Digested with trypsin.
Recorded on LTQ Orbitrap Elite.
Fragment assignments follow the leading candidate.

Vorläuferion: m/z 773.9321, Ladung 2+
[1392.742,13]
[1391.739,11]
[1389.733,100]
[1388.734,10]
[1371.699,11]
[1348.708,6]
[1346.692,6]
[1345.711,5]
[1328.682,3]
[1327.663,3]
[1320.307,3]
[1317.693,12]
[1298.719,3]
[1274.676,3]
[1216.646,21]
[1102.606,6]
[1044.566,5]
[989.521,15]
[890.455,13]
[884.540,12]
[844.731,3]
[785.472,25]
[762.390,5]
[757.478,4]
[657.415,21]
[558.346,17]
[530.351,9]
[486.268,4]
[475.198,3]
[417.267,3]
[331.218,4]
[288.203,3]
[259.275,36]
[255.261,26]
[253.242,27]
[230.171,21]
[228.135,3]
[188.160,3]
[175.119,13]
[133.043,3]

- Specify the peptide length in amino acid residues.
  The peptide has 11 residues.

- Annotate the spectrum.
  y1 +R at 175.119 | y2 +I at 288.203 | y6 at 762.390 | y7 +Q at 890.455 | y8 +V at 989.521 | y9 +L at 1102.606 | y10 +N at 1216.646 | b1 +[+229.1629]-T at 331.218 | b3 +NL at 558.346 | b4 +V at 657.415 | b5 +Q at 785.472 | b6 +V at 884.540 | b7 +C[+57.0215] at 1044.566 | y4-NH3 at 486.268 | a2 at 417.267 | a3 at 530.351 | a5 at 757.478 | internal VC[+57.0215]NT at 475.198 | imm(C(cam)) at 133.043 | cleaved tag at 230.171

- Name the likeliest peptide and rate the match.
  [+229.1629]-TNLVQVC[+57.0215]NTIR
Estimated confidence: 0.99

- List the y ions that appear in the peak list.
  y1, y2, y6, y7, y8, y9 and y10.

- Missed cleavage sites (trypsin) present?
  Count: 0.

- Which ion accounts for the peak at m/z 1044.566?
  The identity of the m/z 1044.566 peak is b7: the first 7 residues (TNLVQVC), charge 1+.

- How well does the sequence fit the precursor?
  The calculated m/z equals 773.9323; accordingly, the error equals -0.2 ppm.